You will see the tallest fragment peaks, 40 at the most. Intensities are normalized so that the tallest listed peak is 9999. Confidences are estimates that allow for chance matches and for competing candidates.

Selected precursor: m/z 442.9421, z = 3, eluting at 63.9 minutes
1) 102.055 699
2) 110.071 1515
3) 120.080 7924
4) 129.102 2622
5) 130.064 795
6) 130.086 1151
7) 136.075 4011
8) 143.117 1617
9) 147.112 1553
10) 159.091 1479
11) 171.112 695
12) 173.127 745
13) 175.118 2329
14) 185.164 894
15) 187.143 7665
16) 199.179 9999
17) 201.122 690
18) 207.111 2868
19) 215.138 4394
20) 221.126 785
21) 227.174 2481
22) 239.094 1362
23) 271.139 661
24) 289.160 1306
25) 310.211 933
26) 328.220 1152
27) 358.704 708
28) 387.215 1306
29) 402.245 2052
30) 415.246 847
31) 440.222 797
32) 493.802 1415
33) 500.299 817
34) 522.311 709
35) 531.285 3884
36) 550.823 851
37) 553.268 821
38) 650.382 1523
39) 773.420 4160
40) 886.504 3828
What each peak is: 175.118 -> y(1), 289.160 -> y(2), 402.245 -> y(3), 531.285 -> y(4), 773.420 -> y(5), 387.215 -> y(5)++, 886.504 -> y(6), 500.299 -> y(7)++, 550.823 -> y(8)++, 227.174 -> b(2), 328.220 -> b(3), 310.211 -> b(3)-H2O, 199.179 -> a(2), 187.143 -> int(IT-CO), 215.138 -> int(IT), 102.055 -> imm E
Match: LITLIK[GG]ELNR (secure, 99%)
Modified residues: a diglycine remnant of ubiquitin on K6
Chemical formula: C59H107N17O17
Theoretical neutral mass: 1325.8031 Da
Share of listed intensity explained: 56%
Cleavages seen: 8 of 9
Precursor neutral mass: 1325.804 Da
Stretches of unproven order: none

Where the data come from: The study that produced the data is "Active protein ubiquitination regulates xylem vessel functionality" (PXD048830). Organism of origin: Arabidopsis thaliana. Recorded for this sample: material: seedling; treatment: dexamethasone (DEX); dose: 10 uM; time: 6 h; medium: Murashige and Skoog medium; extract: ubiquitin remnant (K-ε-GG) peptide immunoprecipitation. Digestion: trypsin. Which instrument and fragmentation? Q Exactive Plus and HCD.